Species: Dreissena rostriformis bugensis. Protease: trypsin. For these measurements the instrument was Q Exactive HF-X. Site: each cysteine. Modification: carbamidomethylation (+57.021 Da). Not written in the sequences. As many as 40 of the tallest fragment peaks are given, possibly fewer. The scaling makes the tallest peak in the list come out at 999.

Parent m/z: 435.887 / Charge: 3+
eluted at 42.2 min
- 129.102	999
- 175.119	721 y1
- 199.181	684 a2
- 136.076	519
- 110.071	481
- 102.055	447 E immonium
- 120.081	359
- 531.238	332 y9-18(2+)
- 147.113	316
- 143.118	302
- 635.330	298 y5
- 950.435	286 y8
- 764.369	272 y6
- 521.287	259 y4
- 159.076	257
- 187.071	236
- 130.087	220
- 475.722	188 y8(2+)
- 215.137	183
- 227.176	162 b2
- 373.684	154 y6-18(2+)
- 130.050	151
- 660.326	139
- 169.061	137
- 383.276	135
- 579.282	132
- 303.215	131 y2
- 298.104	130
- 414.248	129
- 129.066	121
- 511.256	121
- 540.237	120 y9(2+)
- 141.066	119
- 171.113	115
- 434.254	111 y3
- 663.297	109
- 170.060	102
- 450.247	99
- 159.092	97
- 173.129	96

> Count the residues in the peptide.
Residue count: 11.

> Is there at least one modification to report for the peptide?
Modifications to report: none.

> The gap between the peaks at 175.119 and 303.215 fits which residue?
The gap comes to 128.096. The residue that fits is lysine (K), residue mass 128.095.

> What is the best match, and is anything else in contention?
LLEGEENSMKR
Conf.: very high, 99%
Lower-ranked matches: none